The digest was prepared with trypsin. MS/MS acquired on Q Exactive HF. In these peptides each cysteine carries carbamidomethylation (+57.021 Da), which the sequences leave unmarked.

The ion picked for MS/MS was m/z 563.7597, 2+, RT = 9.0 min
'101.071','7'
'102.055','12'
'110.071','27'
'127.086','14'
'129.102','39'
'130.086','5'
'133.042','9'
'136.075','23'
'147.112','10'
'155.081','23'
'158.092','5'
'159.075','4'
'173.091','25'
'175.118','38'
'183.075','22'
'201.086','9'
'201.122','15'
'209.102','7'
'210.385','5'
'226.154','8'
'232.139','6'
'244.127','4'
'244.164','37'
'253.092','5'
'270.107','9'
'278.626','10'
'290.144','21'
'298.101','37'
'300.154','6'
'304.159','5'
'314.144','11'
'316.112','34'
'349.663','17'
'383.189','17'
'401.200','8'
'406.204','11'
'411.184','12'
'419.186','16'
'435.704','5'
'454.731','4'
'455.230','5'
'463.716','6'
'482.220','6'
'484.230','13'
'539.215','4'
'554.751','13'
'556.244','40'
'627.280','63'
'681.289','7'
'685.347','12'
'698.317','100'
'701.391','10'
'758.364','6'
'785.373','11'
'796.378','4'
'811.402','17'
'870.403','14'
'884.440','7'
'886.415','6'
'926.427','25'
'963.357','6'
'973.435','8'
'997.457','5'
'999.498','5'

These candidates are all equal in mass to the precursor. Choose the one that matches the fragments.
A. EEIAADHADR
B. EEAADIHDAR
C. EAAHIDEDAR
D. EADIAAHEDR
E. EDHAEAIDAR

It's D: EADIAAHEDR. Matched b and y ion counts: 4 for A, 2 for B, 5 for C, 15 for D and 2 for E.

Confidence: firm
Assigned peaks: 102.055 (a1) | 110.071 (imm H) | 158.092 (y1-NH3) | 173.091 (a2) | 175.118 (y1) | 183.075 (b2-H2O) | 201.086 (b2) | 209.102 (internal-AH) | 290.144 (y2) | 298.101 (b3-H2O) | 300.154 (internal-ADI) | 314.144 (y5²⁺) | 316.112 (b3) | 349.663 (y6²⁺) | 406.204 (y7²⁺) | 411.184 (b4-H2O) | 419.186 (y3) | 463.716 (y8²⁺) | 482.220 (b5-H2O) | 539.215 (y4-NH3) | 554.751 (p-H2O²⁺) | 556.244 (y4) | 627.280 (y5) | 681.289 (y6-NH3) | 698.317 (y6) | 811.402 (y7) | 926.427 (y8) | 997.457 (y9)